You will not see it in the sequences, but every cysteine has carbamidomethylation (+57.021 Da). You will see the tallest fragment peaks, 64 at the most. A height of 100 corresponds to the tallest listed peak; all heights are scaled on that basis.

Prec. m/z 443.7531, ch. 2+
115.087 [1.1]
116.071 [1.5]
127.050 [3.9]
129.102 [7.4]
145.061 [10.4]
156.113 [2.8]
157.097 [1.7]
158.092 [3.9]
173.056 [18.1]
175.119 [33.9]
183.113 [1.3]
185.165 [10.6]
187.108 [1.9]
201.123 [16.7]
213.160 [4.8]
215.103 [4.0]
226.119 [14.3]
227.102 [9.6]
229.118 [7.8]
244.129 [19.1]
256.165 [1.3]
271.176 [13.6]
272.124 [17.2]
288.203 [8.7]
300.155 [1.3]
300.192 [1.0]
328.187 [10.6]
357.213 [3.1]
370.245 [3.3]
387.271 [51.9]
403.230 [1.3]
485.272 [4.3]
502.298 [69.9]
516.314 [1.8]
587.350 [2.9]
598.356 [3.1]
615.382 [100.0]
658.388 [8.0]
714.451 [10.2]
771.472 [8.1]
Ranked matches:
* N[Deamidated]GVLDVIR, probability 99%
Share of listed intensity explained: 89% | Bond coverage: 7 of 7 | Stretches of unproven order: none
Explained peaks:
115.087 [1.1] <n/a>
116.071 [1.5] <n/a>
127.050 [3.9] <n/a>
129.102 [7.4] <GV-28 internal>
145.061 [10.4] <a2>
156.113 [2.8] <n/a>
157.097 [1.7] <GV internal>
158.092 [3.9] <y1-17>
173.056 [18.1] <b2>
175.119 [33.9] <y1>
183.113 [1.3] <n/a>
185.165 [10.6] <VL-28 internal>
187.108 [1.9] <DV-28 internal>
201.123 [16.7] <LD-28 internal>
213.160 [4.8] <VL internal>
215.103 [4.0] <DV internal>
226.119 [14.3] <n/a>
227.102 [9.6] <n/a>
229.118 [7.8] <LD internal>
244.129 [19.1] <a3>
256.165 [1.3] <n/a>
271.176 [13.6] <y2-17>
272.124 [17.2] <b3>
288.203 [8.7] <y2>
300.155 [1.3] <n/a>
300.192 [1.0] <n/a>
328.187 [10.6] <VLD internal>
357.213 [3.1] <n/a>
370.245 [3.3] <y3-17>
387.271 [51.9] <y3>
403.230 [1.3] <n/a>
485.272 [4.3] <y4-17>
502.298 [69.9] <y4>
516.314 [1.8] <n/a>
587.350 [2.9] <n/a>
598.356 [3.1] <y5-17>
615.382 [100.0] <y5>
658.388 [8.0] <n/a>
714.451 [10.2] <y6>
771.472 [8.1] <y7>

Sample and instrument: Species listed for the study: Spodoptera frugiperda and Trichoplusia ni. Sample conditions: strain: Sf21; material: cells; extract: tryptic peptides, high pH reversed-phase prefractionated; method: MaxQuant Andromeda peak list, HCD FTMS. The protein sample was treated with trypsin for digestion. Fragment m/z values are singly charged equivalents where a charge could be assigned, and as recorded otherwise.